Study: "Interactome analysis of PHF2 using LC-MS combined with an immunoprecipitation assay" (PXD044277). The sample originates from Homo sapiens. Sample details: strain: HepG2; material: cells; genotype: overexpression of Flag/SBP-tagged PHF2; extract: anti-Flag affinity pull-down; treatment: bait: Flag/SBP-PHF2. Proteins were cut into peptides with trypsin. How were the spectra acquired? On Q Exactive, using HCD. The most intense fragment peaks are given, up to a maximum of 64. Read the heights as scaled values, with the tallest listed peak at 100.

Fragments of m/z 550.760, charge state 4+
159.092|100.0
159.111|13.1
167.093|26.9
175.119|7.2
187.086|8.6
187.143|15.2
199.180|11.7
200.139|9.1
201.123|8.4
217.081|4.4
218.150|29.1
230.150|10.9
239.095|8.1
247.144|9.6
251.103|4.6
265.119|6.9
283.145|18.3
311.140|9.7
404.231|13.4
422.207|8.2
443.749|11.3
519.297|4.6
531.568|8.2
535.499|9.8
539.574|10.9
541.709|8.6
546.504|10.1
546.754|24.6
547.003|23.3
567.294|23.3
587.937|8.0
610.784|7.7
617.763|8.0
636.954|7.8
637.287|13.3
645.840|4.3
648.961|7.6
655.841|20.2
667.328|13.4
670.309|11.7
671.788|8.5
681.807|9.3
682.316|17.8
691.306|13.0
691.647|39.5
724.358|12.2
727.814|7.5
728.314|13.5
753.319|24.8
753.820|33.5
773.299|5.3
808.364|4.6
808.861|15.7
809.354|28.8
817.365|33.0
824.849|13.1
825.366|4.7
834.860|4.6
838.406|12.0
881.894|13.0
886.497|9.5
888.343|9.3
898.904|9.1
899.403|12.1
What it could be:
1. KYFLH[Carbamidomethyl]DDRDDGVDYWAK (confidence 0.65)
Neutral mass: 2199.011 Da
Interpreted peaks: imm W = 159.09; b13++ = 817.37; y2 = 218.15; prec-NH3++++ iso1 = 546.75; prec-NH3++++ iso2 = 547.00; y4 = 567.29; y5 = 682.32; b13-NH3++ = 808.86; y3 = 404.23; y15+++ iso1 = 637.29; y13++ = 824.85; y16+++ = 691.31; b14++ iso1 = 899.40; y7 = 838.41; y11++ = 670.31; prec-NH3++++ = 546.50; b10++ = 681.81; b14++ = 898.90; y2-H2O = 200.14; y2-NH3 = 201.12; b3-NH3 = 422.21; y14+++ = 587.94; y15+++ = 636.95; y12++ = 727.81; b13-H2O++ = 808.36